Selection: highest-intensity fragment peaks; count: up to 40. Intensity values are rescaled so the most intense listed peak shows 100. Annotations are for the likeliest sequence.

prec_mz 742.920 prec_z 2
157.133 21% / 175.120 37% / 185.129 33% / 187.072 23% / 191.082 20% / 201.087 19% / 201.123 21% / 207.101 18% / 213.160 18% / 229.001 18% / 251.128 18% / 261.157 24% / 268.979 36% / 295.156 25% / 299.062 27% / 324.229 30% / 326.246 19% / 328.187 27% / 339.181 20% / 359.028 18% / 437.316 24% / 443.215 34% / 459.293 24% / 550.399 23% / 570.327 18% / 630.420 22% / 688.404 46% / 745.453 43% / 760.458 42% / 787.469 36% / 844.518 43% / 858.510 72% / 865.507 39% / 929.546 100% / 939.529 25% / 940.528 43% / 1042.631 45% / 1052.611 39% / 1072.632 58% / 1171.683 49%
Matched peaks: y1+ +R at 175.120 | y6+ at 688.404 | y7+ +V at 787.469 | y8+ +A at 858.510 | y9+ +A at 929.546 | y10+ +L at 1042.631 | y11+ +E at 1171.683 | b2+ +LA at 185.129 | b4+ +EE at 443.215 | y5-NH3+ at 570.327 | a2+ at 157.133
Peptide: LAEELAAVTALLDR
Assignment confidence: 99%
Mods: none | Chemical formula: C65H113N17O22 | Theoretical neutral mass: 1483.8246 Da | Bond coverage: 8 of 13 | Protein: ATP synthase subunit delta (atpH, A0ABY3YYH3) | Location: 30-43 | Measured neutral mass: 1483.825 Da | Order taken from the database: L1-A2, T9-D13

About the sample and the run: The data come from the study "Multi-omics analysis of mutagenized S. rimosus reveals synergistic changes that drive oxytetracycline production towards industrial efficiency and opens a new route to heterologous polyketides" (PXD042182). Sampled organism(s): Streptomyces rimosus subsp. rimosus. The protein sample was treated with trypsin for digestion. The mass spectrometer was Q Exactive HF. These are deconvoluted peaks, so an ion of higher charge, the precursor included, can appear at its 1+ m/z.